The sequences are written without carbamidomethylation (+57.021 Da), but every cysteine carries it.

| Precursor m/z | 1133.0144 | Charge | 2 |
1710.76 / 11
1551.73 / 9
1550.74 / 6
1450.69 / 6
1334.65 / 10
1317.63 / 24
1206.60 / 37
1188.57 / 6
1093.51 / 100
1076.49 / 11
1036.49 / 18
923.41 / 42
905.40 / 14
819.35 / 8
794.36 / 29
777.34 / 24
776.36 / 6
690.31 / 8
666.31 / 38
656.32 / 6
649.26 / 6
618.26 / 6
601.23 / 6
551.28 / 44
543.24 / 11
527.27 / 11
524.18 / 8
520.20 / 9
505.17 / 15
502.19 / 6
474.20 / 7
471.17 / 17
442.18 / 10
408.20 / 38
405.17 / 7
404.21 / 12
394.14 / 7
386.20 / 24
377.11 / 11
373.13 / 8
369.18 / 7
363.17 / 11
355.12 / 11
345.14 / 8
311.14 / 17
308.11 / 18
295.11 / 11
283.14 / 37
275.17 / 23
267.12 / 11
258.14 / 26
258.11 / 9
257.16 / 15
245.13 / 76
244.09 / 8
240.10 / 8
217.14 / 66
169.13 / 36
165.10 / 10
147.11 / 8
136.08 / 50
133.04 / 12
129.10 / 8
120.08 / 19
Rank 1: LMYFCTDQLGLEQDFEQK (0.99)
Modifications: only the fixed ones | Elemental formula: C100H149N23O33S2 | Mass error: +0.6 ppm | Matched intensity: 85% | Neutral mass: 2264.014 Da | Stretches of unproven order: L1-M2, T6-D7
Peak assignments: y1 at 147.11 | y2 at 275.17 | y3 at 404.21 | y4 at 551.28 | y5 at 666.31 | y6 at 794.36 | y7 at 923.41 | y8 at 1036.49 | y9 at 1093.51 | y10 at 1206.60 | y11 at 1334.65 | y13 at 1550.74 | y14 at 1710.76 | b2 at 245.13 | b3 at 408.20 | y1-H2O at 129.10 | y2-H2O at 257.16 | y2-NH3 at 258.14 | y3-H2O at 386.20 | y6-H2O at 776.36 | y6-NH3 at 777.34 | y7-H2O at 905.40 | y11-NH3 at 1317.63 | a2 at 217.14 | int EQ-H2O at 240.10 | int DQ at 244.09 | int EQ at 258.11 | int MY-CO at 267.12 | int YF-CO at 283.14 | int MY at 295.11 | int FC at 308.11 | int YF at 311.14 | int TDQ at 345.14 | int EQD-H2O at 355.12 | int EQD at 373.13 | int CTD at 377.11 | int MYF at 442.18 | int YFC at 471.17 | int CTDQ at 505.17 | int EQDF at 520.20 | int FCTD at 524.18 | imm F at 120.08 | imm C(cam) at 133.04 | imm Y at 136.08 | y13+i at 1551.73

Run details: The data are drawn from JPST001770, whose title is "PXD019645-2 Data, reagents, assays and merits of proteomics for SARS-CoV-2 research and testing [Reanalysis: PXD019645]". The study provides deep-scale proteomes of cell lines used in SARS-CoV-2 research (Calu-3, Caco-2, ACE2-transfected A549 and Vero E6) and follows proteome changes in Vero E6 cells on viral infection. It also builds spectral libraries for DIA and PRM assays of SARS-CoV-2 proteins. Enzyme: trypsin. What were the spectra measured on? Orbitrap Fusion Lumos.